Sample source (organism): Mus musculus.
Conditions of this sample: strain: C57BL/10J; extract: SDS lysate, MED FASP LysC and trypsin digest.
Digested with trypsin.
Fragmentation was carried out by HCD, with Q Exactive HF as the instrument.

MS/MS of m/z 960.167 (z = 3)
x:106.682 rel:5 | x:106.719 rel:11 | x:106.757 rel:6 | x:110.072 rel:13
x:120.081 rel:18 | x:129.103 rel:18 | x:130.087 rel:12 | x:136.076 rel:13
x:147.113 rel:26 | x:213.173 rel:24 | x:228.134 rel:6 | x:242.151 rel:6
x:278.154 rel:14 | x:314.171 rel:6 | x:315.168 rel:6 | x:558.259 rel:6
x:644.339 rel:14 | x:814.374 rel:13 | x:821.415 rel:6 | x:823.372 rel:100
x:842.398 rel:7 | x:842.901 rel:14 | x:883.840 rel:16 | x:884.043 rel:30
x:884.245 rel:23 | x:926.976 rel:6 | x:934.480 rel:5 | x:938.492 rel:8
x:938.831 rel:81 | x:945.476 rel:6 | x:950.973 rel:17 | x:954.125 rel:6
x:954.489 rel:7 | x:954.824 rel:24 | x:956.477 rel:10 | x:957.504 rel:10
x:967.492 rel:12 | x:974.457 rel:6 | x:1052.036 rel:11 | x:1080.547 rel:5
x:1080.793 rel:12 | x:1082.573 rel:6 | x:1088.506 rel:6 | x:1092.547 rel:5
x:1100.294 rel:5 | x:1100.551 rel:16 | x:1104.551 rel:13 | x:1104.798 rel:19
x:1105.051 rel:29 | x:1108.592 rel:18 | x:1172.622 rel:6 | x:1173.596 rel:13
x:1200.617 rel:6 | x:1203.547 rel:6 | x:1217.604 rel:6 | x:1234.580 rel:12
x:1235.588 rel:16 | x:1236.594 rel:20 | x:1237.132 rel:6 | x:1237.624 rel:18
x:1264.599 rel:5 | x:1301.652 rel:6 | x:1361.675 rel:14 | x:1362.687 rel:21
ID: RVTM[+15.9949]ILQSPSFREELEGLIQEQMK (0.90)
Modifications: oxidation on M4
Elemental formula: C124H208N34O40S2
Calculated mass: 2877.4728 Da
Matched intensity: 29%
Bonds covered: 8 of 23
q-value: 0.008
From protein: Beta-adducin (Add2, Q9QYB8)
Residues: 53-76
Taxon: Mus musculus
Observed mass: 2877.479 Da
Residues the ladder does not order: V2-S8, P9-L18
Peaks accounted for:
precursor-CH4SO^3: 938.831
y1: 147.113
b21^2 iso1: 1237.624
b19^2: 1108.592
y1-H2O: 129.103
F immonium: 120.081
y2: 278.154
y23^2: 1361.675
y1-NH3: 130.087
y16^2: 967.492
b18^2: 1052.036
precursor-NH3^3: 954.489
b21^2: 1237.132
b20^2: 1172.622